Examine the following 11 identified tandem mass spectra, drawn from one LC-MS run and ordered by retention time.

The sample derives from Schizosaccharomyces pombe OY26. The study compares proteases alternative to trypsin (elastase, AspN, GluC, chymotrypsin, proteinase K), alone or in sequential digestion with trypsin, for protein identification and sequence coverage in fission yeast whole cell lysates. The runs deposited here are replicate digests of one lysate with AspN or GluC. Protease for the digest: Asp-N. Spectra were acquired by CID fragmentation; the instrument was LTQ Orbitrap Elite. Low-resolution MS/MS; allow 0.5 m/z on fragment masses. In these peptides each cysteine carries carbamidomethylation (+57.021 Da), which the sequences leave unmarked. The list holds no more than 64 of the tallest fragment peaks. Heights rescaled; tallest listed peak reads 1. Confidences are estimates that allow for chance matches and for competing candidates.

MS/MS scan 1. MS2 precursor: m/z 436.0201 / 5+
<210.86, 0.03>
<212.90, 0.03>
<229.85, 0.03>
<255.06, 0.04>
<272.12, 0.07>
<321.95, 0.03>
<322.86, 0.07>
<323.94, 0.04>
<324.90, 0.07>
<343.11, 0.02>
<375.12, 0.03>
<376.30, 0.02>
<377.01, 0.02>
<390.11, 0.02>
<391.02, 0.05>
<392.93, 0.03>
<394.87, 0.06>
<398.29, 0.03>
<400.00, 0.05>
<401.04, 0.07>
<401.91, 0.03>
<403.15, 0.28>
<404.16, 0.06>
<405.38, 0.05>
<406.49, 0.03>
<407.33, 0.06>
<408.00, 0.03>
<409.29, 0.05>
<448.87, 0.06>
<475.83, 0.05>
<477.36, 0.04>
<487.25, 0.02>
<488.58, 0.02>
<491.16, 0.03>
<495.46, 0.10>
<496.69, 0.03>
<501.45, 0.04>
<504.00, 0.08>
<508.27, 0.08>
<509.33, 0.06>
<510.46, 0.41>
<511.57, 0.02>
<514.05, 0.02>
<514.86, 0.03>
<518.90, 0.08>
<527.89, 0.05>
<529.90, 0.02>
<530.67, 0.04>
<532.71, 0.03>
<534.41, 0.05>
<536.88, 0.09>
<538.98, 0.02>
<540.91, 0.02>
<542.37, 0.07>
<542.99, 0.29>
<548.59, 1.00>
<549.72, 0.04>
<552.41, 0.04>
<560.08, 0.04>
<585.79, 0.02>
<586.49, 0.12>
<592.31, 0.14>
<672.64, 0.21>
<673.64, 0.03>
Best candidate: DRMMNGKPKESRNQRSIE
Certainty: 99%
PTMs: none | Precursor neutral mass: 2175.064 Da | Order not fixed by the main ion series: D1-R2, G6-K7, P8-E10, S11-E18
Annotation: {"272.12": "b2", "403.15": "b3", "404.16": "b3 iso1", "495.46": "y8++", "510.46": "y13+++", "548.59": "y14+++", "592.31": "y15+++", "672.64": "y11++"}

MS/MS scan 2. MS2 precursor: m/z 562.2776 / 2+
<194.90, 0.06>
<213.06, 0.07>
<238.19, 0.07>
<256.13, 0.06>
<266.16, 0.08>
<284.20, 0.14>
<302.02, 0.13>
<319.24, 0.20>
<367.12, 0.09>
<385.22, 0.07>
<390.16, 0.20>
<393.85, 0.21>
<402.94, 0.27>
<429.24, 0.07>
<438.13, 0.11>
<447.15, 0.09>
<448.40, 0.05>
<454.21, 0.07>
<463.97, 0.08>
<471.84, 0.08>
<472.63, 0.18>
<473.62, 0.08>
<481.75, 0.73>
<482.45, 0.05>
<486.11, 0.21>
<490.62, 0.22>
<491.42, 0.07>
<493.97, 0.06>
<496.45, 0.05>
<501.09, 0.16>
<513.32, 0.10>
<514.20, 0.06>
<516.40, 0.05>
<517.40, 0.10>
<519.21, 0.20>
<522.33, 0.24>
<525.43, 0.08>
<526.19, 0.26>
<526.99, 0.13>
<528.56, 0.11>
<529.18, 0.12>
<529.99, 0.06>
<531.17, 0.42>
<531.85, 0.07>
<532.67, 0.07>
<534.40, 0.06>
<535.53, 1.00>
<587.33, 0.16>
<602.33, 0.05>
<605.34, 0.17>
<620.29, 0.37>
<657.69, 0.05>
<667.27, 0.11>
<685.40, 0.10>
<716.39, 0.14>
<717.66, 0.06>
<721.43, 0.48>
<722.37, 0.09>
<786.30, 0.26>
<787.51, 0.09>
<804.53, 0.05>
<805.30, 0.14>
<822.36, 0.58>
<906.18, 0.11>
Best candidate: [Acetyl]-TSATTTEATAK
Certainty: 99%
PTMs: acetylation on the N-terminus | Precursor neutral mass: 1122.541 Da | Order not fixed by the main ion series: T1-S2, T9-K11
Annotation: {"213.06": "b2-H2O", "302.02": "b3", "319.24": "y3", "385.22": "b4-H2O", "390.16": "y4", "447.15": "y9++", "481.75": "y10-H2O++", "486.11": "b5-H2O", "519.21": "y5", "602.33": "y6-H2O", "605.34": "b6", "620.29": "y6", "721.43": "y7", "722.37": "y7 iso1", "805.30": "b8", "822.36": "y8"}

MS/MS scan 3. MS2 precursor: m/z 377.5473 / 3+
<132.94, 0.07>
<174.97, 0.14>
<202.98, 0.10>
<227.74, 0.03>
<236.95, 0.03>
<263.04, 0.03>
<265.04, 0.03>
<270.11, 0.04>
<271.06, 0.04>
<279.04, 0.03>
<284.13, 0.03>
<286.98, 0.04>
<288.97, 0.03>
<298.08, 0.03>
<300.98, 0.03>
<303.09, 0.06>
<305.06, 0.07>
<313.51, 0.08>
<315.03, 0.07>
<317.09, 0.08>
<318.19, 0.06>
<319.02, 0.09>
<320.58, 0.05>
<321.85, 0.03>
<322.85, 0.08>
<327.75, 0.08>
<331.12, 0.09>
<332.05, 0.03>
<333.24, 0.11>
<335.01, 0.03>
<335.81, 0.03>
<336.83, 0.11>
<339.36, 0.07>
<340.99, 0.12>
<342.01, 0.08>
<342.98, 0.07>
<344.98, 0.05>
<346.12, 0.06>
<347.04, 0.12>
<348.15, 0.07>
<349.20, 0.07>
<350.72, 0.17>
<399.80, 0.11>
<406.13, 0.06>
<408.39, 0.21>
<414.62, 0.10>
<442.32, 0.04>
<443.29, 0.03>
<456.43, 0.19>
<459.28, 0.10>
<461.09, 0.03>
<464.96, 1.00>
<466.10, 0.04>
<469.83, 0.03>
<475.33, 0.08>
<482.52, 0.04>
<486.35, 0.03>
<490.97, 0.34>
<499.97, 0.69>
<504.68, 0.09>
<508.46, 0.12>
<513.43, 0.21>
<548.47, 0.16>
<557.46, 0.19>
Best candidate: DSIRSLRGLN
Certainty: 99%
PTMs: none | Precursor neutral mass: 1129.620 Da | Order not fixed by the main ion series: R4-L6, G8-L9
Annotation: {"174.97": "a2", "202.98": "b2", "303.09": "y3", "336.83": "b6++", "408.39": "y7++", "414.62": "b7++", "459.28": "y4", "464.96": "y8++", "490.97": "b9-H2O++", "499.97": "b9++", "508.46": "y9++"}

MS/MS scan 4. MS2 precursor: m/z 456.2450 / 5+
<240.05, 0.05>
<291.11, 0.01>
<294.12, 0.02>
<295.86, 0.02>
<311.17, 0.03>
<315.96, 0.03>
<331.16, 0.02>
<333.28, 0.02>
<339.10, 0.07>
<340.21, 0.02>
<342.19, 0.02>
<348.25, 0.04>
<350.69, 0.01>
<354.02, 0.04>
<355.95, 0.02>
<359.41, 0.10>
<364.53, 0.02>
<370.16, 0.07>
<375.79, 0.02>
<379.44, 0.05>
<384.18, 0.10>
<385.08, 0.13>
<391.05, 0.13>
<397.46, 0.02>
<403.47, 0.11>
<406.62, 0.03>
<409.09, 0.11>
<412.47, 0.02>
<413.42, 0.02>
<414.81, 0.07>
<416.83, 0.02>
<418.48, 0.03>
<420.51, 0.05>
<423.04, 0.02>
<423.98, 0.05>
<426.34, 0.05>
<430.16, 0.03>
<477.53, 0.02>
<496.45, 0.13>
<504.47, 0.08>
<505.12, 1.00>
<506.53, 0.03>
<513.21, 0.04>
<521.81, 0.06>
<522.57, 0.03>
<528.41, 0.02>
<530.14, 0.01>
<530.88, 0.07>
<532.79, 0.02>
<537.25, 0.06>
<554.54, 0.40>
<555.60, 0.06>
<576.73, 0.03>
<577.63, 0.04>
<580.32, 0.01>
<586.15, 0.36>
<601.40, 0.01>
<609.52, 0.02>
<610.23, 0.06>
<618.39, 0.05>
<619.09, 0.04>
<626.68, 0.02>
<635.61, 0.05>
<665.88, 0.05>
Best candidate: DARKKWGAEQVQIWRRSY
Certainty: 90%
PTMs: none | Precursor neutral mass: 2276.189 Da | Order not fixed by the main ion series: D1-Q10, Q12-Y18
Annotation: {"384.18": "y5++ or b6-H2O++", "391.05": "b10+++", "505.12": "y7++", "554.54": "y8++ or y13-H2O+++", "586.15": "b10++"}

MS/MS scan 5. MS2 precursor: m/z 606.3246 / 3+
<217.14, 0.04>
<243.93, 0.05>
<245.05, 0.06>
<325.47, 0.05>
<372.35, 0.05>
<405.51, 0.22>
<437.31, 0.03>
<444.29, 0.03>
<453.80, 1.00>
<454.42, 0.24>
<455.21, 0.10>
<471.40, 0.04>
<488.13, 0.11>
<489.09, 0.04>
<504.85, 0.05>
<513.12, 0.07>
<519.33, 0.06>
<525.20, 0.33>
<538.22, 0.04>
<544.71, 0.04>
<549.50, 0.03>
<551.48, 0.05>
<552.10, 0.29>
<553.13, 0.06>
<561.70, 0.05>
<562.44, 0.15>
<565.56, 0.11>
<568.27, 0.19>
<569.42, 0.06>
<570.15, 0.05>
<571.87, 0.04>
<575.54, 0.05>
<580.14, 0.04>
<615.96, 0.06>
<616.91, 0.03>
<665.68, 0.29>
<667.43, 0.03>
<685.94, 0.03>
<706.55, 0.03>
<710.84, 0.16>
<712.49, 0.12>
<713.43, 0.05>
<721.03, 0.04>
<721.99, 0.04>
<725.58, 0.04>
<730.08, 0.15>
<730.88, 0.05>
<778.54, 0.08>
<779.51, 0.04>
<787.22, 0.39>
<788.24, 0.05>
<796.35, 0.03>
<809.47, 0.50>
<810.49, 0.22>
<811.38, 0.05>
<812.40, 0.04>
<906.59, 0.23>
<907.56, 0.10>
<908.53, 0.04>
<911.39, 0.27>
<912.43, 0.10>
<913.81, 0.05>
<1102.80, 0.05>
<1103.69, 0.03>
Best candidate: DENEVKPVPPFKRVY
Certainty: 99%
PTMs: none | Precursor neutral mass: 1815.952 Da | Order not fixed by the main ion series: P7-V8, R13-Y15
Annotation: {"217.14": "a2", "245.05": "b2", "405.51": "y6++", "437.31": "y3", "453.80": "y7++", "488.13": "b4", "489.09": "b4 iso1", "504.85": "b9++", "525.20": "y13+++", "552.10": "y9++", "565.56": "y4", "568.27": "y14+++", "615.96": "y10++", "665.68": "y11++", "712.49": "y5", "713.43": "y5 iso1", "730.08": "y12++", "787.22": "y13++", "809.47": "y6", "810.49": "y6 iso1", "906.59": "y7", "907.56": "y7 iso1", "911.39": "b8", "912.43": "b8 iso1", "1102.80": "y9", "1103.69": "y9 iso1"}

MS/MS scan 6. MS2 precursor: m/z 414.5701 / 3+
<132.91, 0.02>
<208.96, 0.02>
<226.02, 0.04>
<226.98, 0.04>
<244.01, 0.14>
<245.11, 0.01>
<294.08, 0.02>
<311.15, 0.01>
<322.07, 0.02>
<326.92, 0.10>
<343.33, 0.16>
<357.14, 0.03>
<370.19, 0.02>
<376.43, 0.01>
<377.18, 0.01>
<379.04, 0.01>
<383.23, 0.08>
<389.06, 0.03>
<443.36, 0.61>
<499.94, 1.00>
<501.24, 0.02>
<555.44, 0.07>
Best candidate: DQIAEARLRIG
Certainty: 90%
PTMs: none | Precursor neutral mass: 1240.688 Da | Order not fixed by the main ion series: D1-Q2, A4-E5, A6-G11
Annotation: {"226.02": "b2-H2O", "226.98": "b2-NH3", "244.01": "b2", "343.33": "y6++", "357.14": "b3", "443.36": "y8++", "499.94": "y9++"}

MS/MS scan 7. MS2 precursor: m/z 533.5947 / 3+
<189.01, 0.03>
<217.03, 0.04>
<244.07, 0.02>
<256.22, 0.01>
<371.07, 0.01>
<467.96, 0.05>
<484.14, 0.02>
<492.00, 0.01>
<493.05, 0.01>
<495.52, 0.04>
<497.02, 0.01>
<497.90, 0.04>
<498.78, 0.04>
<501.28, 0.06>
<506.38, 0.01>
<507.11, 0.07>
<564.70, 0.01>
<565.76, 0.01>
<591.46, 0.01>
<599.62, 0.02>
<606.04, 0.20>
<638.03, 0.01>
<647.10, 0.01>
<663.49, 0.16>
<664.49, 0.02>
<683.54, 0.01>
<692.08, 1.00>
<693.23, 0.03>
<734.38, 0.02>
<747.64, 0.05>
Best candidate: DTGDFESIAKYKPQ
Certainty: 90%
PTMs: none | Precursor neutral mass: 1597.762 Da | Order not fixed by the main ion series: G3-D4, F5-E6, S7-Q14
Annotation: {"189.01": "a2", "217.03": "b2", "467.96": "y8++", "495.52": "y13+++", "606.04": "y10++", "663.49": "y11++ or y5", "692.08": "y12++"}

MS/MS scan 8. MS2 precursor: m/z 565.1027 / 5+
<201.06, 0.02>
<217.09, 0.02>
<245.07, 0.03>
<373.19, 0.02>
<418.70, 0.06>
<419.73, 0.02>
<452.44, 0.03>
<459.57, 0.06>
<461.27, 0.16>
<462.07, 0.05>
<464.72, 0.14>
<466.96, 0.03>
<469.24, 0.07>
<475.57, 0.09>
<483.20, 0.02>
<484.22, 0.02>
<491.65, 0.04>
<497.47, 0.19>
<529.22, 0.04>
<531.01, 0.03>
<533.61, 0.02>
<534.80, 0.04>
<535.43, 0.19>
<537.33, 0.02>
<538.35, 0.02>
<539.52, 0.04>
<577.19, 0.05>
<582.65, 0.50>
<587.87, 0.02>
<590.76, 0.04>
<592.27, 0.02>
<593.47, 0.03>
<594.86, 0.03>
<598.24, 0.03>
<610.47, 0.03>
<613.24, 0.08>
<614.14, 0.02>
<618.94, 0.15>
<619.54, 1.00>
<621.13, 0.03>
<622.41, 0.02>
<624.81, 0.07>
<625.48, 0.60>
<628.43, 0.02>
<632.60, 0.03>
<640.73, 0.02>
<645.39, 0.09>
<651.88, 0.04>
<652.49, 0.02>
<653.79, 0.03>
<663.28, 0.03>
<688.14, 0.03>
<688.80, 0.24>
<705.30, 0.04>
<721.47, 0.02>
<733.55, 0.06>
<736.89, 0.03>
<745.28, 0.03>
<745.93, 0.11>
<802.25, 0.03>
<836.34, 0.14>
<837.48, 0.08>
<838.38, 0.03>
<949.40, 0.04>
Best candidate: DEKYGQDIQAAINPVAGKTVTPKQLH
Certainty: 99%
PTMs: none | Precursor neutral mass: 2820.477 Da | Order not fixed by the main ion series: D1-E2, Y4-D7, P14-T21, P22-H26
Annotation: {"217.09": "a2", "245.07": "b2", "373.19": "b3", "475.57": "b8++", "497.47": "y14+++", "535.43": "y15+++", "582.65": "y17+++", "622.41": "y5", "625.48": "y18+++", "688.80": "y13++", "745.93": "y14++", "836.34": "b7", "949.40": "b8"}

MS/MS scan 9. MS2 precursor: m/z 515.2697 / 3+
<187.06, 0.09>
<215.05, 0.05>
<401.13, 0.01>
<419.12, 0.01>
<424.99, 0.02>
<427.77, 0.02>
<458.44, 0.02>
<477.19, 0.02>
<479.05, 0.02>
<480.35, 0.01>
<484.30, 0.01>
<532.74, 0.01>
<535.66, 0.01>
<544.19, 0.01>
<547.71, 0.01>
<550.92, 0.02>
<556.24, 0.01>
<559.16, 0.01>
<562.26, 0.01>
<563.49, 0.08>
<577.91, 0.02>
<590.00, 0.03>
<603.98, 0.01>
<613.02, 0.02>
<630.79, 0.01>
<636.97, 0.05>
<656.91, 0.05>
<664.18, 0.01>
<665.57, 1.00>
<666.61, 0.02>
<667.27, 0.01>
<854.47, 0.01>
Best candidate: DVGFTGLPHKILCS
Certainty: 90%
PTMs: only the fixed ones | Precursor neutral mass: 1542.787 Da | Order not fixed by the main ion series: T5-S14
Annotation: {"187.06": "a2", "215.05": "b2", "477.19": "y13+++", "563.49": "y10++", "636.97": "y11++", "665.57": "y12++"}

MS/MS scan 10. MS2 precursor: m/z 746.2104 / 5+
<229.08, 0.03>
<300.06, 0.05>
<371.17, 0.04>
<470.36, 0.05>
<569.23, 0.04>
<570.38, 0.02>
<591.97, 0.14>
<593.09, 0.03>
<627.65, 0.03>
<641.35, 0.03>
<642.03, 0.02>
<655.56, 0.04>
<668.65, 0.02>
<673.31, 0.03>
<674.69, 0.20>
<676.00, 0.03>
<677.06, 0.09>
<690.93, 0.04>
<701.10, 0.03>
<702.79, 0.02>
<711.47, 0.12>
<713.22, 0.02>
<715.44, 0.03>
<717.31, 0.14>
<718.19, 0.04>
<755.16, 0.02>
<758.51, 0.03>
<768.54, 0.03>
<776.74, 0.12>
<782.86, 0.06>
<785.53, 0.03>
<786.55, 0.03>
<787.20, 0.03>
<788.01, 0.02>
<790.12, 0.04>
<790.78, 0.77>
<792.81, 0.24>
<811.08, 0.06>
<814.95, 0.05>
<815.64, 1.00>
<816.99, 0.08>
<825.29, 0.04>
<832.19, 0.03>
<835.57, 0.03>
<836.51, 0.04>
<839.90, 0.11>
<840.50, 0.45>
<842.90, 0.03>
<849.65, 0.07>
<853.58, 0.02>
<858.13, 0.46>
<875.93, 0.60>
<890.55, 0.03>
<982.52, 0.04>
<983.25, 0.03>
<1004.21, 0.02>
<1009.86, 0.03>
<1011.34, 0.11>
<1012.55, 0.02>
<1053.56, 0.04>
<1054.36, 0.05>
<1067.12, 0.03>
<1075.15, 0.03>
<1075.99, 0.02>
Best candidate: DLAAVVGEDVGRVAILQGPMAAKHSTKVNEPAKELL
Certainty: 90%
PTMs: none | Precursor neutral mass: 3726.016 Da | Order not fixed by the main ion series: D1-L2, G7-R12, V13-A14, P19-L36
Annotation: {"229.08": "b2", "300.06": "b3", "371.17": "b4", "470.36": "b5", "569.23": "b6", "591.97": "b12++", "674.69": "y19+++", "677.06": "b14++", "711.47": "y20-H2O+++ or y20-NH3+++", "717.31": "y20+++", "792.81": "y22+++", "982.52": "y18++", "1011.34": "y19++", "1075.15": "y20++"}

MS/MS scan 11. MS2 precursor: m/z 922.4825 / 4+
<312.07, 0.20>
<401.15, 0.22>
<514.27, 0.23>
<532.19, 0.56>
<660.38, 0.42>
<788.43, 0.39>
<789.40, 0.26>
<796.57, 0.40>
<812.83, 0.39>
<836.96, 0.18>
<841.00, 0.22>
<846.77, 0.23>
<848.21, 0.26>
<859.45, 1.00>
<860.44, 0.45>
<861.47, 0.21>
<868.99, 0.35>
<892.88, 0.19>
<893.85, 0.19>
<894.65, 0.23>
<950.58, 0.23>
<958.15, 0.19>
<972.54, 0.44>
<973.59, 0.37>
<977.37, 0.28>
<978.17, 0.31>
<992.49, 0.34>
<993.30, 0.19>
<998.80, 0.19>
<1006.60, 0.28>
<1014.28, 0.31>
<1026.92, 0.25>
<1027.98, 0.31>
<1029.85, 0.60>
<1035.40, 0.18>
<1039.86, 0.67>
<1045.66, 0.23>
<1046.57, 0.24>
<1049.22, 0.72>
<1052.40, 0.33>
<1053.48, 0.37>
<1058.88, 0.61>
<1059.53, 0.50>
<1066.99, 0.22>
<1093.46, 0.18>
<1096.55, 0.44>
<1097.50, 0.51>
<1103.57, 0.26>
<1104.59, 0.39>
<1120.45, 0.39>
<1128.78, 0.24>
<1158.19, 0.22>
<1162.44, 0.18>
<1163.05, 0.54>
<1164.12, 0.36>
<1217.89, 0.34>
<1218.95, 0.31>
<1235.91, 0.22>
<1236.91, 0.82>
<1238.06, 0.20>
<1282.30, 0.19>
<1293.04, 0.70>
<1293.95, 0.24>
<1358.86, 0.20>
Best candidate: DTLAIAQKGLIEGGETHLFTPMFLMIAKKPETDA
Certainty: 99%
PTMs: none | Precursor neutral mass: 3685.901 Da | Order not fixed by the main ion series: D1-A4, A6-Q7, K8-L10, G13-T16, L18-T20, F23-L24, P30-A34
Annotation: {"312.07": "b3-H2O", "401.15": "b4", "514.27": "b5", "532.19": "y5", "660.38": "y6", "788.43": "y7", "789.40": "y7 iso1", "796.57": "y14++", "859.45": "y8", "860.44": "y8 iso1", "892.88": "y24+++", "972.54": "y9", "977.37": "y17++", "992.49": "y27+++", "1045.66": "y18++", "1058.88": "y29+++", "1096.55": "y19++ or y30+++", "1097.50": "b21++", "1103.57": "y10", "1163.05": "b22++", "1217.89": "y22++", "1282.30": "y23++", "1293.04": "b24++"}